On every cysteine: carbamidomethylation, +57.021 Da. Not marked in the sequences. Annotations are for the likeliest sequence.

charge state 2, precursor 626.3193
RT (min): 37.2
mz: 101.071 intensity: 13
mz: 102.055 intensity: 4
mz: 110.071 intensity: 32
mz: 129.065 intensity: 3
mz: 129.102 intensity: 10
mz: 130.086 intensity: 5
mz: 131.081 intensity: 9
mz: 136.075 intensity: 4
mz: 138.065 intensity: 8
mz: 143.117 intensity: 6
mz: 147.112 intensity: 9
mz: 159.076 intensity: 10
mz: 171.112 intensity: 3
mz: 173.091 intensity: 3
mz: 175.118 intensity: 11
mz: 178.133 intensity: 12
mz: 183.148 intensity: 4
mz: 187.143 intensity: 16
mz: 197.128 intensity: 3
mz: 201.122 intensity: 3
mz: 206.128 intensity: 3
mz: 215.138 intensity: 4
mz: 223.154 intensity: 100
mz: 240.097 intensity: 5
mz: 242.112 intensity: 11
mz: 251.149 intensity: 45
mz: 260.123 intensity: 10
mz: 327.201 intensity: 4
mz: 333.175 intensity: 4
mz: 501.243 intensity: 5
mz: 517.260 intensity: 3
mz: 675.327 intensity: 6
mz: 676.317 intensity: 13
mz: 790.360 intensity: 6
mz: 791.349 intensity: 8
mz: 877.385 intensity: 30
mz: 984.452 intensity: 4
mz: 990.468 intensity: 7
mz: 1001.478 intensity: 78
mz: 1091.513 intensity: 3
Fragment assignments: a2 at 223.154, y8 at 1001.478, b2 at 251.149, imm H at 110.071, y5 at 676.317, imm Q at 101.071, y1 at 175.118, y6 at 791.349, y8^2 at 501.243, y8-NH3 at 984.452
Match: HIPLDQMQNR, 90%
Share of listed intensity explained: 60%
Cleavages seen: 4 of 9
Protein match: Aminoacyl tRNA synthetase complex interacting multifunctional protein 1a (AIMP1, A0A671WZG6)
Position in protein: 216-225
Precursor neutral mass: 1250.624 Da

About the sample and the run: Sample: Sparus aurata. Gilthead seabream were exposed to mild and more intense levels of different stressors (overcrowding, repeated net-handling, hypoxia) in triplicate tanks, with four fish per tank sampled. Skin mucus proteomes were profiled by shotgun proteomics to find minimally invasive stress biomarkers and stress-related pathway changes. Sample conditions: material: skin mucus; treatment: hypoxia. The digestion used trypsin. The instrument used was Q Exactive.